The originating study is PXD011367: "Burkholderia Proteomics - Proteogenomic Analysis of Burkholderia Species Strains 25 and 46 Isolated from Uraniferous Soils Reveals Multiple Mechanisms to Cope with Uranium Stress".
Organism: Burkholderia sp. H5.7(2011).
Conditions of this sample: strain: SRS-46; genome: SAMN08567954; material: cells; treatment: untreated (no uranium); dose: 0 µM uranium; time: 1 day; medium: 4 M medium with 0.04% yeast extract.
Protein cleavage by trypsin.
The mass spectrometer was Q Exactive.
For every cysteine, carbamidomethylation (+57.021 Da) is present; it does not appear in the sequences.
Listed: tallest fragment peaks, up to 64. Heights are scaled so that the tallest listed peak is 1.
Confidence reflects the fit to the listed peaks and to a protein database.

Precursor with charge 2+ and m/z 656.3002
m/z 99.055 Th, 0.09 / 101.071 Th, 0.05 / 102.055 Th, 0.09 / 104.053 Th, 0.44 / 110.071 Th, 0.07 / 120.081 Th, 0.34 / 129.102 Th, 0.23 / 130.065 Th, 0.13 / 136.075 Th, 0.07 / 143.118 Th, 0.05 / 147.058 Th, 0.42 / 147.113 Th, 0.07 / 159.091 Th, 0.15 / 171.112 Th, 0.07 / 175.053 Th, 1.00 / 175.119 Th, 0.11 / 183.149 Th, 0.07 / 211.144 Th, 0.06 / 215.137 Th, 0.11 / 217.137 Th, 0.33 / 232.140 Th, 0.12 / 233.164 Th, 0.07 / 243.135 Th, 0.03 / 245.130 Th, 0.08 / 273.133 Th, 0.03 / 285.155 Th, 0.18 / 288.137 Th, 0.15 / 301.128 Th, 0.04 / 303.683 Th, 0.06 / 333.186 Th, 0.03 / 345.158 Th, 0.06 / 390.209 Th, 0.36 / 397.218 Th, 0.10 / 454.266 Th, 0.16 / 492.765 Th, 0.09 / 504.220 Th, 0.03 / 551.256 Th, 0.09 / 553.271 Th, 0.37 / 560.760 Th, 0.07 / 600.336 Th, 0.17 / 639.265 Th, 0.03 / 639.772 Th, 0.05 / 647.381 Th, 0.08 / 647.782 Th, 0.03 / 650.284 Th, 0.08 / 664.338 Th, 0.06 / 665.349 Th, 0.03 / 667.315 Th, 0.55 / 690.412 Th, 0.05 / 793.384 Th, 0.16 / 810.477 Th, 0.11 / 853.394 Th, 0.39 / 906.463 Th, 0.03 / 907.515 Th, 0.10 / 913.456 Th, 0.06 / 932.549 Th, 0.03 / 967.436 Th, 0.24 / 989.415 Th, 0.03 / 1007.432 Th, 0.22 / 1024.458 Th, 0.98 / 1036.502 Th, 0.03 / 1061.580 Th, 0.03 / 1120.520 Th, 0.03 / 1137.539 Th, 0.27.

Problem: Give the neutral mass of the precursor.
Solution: The calculation (m/z − 1.00728) × 2 returns 1310.586 Da.

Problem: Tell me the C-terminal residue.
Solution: R = arginine.

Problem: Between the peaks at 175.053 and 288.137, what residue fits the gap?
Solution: The residue matching the gap of 113.084 is leucine or isoleucine (L/I), residue mass 113.084.

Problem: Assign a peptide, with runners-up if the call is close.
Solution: [Carbamyl]-MIGNWNYGTGR [good]

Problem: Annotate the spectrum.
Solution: imm(M) 104.05, imm(Y) 136.08, int. IG-CO 143.12, a(1) 147.06, imm(W) 159.09, int. IG 171.11, b(1) 175.05, y(1) 175.12, y(2) 232.14, int. NW-CO 273.13, int. IGN 285.16, b(2) 288.14, int. NW 301.13, y(3) 333.19, b(3) 345.16, y(4) 390.21, y(9)-NH3++ 504.22, y(5) 553.27, y(10)-NH3++ 560.76, precursor-NH3++ 647.78, y(6)-NH3 650.28, y(6) 667.32, y(7) 853.39, y(8) 967.44, y(9)-NH3 1007.43, y(9) 1024.46, y(10)-NH3 1120.52, y(10) 1137.54